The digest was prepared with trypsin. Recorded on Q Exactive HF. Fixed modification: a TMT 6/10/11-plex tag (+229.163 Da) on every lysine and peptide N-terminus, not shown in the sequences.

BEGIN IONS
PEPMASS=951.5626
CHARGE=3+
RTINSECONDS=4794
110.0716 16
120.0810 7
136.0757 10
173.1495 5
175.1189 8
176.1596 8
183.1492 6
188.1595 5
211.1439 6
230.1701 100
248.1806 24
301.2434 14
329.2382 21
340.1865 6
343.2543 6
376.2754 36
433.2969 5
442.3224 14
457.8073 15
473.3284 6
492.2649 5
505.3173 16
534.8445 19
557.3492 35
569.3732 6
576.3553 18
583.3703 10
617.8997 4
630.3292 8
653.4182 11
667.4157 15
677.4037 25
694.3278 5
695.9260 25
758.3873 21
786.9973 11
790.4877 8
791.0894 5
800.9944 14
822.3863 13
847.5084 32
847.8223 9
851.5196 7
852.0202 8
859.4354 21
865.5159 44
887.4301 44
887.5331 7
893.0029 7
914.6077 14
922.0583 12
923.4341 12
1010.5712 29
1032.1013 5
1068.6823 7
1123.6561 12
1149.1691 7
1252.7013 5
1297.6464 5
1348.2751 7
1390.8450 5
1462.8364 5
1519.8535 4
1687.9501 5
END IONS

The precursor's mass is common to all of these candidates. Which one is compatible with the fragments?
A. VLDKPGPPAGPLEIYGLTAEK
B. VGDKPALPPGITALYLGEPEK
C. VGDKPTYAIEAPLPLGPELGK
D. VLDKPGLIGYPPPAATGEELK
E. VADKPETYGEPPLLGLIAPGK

A. Number of matched b and y ions: 28 for A, 8 for B, 3 for C, 9 for D and 3 for E.

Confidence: 0.99
Marked peaks: 136.0757 is imm. Y, 183.1492 is internal PL-CO, 211.1439 is internal PL, 230.1701 is tag ion, 301.2434 is a1, 329.2382 is b1, 340.1865 is internal PLE, 376.2754 is y1, 442.3224 is b2, 457.8073 is b4^2, 505.3173 is y2, 534.8445 is b6^2, 557.3492 is b3, 576.3553 is y3, 583.3703 is b7^2, 667.4157 is b9^2, 677.4037 is y4, 695.9260 is b10^2, 790.4877 is y5, 800.9944 is b12^2, 847.5084 is y6, 865.5159 is b13^2, 893.0029 is y15^2, 914.6077 is b4, 922.0583 is b14^2, 1010.5712 is y7, 1032.1013 is b16^2, 1068.6823 is b6, 1123.6561 is y8, 1252.7013 is y9, 1390.8450 is b10, 1462.8364 is y11, 1519.8535 is y12, 1687.9501 is y14